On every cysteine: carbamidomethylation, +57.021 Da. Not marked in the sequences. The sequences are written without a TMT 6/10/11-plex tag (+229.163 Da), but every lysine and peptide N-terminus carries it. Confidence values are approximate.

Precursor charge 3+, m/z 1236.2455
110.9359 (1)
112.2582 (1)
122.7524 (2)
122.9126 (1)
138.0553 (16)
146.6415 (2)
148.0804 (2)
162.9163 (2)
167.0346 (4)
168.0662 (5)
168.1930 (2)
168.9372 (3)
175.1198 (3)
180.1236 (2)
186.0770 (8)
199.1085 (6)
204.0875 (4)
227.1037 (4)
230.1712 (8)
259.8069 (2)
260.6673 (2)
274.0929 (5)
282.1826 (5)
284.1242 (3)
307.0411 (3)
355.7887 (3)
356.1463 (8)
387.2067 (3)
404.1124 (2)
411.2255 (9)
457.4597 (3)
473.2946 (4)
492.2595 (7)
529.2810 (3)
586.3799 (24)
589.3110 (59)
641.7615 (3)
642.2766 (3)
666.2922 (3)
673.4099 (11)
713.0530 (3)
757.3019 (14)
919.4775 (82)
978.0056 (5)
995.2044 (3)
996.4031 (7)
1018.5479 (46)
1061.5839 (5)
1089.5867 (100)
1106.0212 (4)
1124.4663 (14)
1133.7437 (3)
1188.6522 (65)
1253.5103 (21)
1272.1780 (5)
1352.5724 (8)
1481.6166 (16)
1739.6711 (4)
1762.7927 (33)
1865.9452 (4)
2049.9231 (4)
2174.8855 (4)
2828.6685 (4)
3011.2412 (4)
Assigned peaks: b9 (1089.5867) | b7 (919.4775) | b10 (1188.6522) | y5 (589.3110) | b8 (1018.5479) | y15 (1762.7927) | b4 (586.3799) | y10 (1253.5103) | y12 (1481.6166) | y9 (1124.4663) | b5 (673.4099) | PALE internal (411.2255) | y11 (1352.5724) | cleaved tag (230.1712) | PEE internal (356.1463) | y8 (996.4031) | y4 (492.2595) | PE-CO internal (199.1085) | a9 (1061.5839) | PAL internal (282.1826) | b3 (473.2946) | PE internal (227.1037) | PEETGQ internal (642.2766) | y1 (175.1198) | DPA internal (284.1242)
Putative peptide: VSGISMDVAVPEETGQDPALEVEQCSCPPGYR
Posterior probability: 99%
Next best: nothing close
PTMs: only the fixed ones
Formula: C153[13C]4H249N40[15N]O56S3
Precursor error: -0.5 ppm
Backbone bonds with an ion: 16 of 31
Organism: Homo sapiens

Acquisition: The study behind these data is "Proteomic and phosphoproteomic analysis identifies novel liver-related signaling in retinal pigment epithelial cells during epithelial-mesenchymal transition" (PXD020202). Sampled organism(s): Homo sapiens. Recorded for this sample: strain: hiPSC-derived retinal pigment epithelium (from IMR-90 fibroblast iPSCs); material: cells. The digesting enzyme was trypsin. Instrument = Q Exactive. Charge deconvolution was applied to those fragments whose charge was readable.